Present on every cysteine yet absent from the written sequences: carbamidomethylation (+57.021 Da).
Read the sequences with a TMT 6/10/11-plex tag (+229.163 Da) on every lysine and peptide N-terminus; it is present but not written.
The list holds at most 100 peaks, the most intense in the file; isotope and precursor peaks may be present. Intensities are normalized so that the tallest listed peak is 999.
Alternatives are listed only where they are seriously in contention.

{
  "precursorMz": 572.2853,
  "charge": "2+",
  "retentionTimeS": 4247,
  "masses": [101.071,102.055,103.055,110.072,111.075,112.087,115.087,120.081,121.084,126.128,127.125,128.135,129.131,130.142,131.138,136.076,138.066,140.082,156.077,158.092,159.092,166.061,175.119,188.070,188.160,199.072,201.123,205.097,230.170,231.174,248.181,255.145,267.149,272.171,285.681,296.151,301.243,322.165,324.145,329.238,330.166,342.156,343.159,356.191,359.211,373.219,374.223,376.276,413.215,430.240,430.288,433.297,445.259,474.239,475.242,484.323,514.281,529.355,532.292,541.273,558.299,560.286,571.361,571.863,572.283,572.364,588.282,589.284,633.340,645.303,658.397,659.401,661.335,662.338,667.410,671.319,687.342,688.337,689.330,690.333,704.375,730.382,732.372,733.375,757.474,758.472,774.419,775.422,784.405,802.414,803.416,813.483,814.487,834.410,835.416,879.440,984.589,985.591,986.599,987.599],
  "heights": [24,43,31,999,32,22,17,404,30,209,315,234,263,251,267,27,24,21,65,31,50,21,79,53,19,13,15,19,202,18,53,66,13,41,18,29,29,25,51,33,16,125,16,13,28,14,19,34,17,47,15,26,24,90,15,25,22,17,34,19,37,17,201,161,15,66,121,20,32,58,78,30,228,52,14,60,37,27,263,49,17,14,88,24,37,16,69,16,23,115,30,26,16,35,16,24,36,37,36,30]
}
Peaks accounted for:
- y1 +W, 205.097
- y2 +H, 342.156
- b1 +E, 359.211
- b2 +D, 474.239
- b3 +N, 588.282
- b4 +T, 689.330
- b5 +I, 802.414
- y2-H2O, 324.145
- b4-H2O, 671.319
- b5-H2O, 784.405
- a3, 560.286
- a4, 661.335
- a5, 774.419
- parent²⁺, 572.283
- E immonium, 102.055
- H immonium, 110.072
- W immonium, 159.092
- whole tag, 230.170
- tag reporter, 126.128
- tag reporter, 127.125
- tag reporter, 128.135
- tag reporter, 129.131
- tag reporter, 130.142
- tag reporter, 131.138
- H immonium+i, 111.075
- whole tag+i, 231.174
- y2+i, 343.159
- b2+i, 475.242
- b3+i, 589.284
- a4+i, 662.338
- b4+i, 690.333
- a5+i, 775.422
- b5+i, 803.416
Ranking: {"EDNTIHW": "very high"}
Chemical formula: C48[13C]4H75N12[15N]O16; Calculated mass: 1142.5559 Da; Precursor mass error: +0.1 ppm; Share of listed intensity explained: 61%; Cleavages seen: 6 of 6; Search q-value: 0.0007; Protein's organism: Bos taurus; Cleavage: one end was not made by the enzyme

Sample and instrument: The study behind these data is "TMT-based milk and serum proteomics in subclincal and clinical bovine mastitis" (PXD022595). Sample species: Bos taurus. Conditions of this sample: material: serum. The protease used was trypsin. Source instrument: Q Exactive.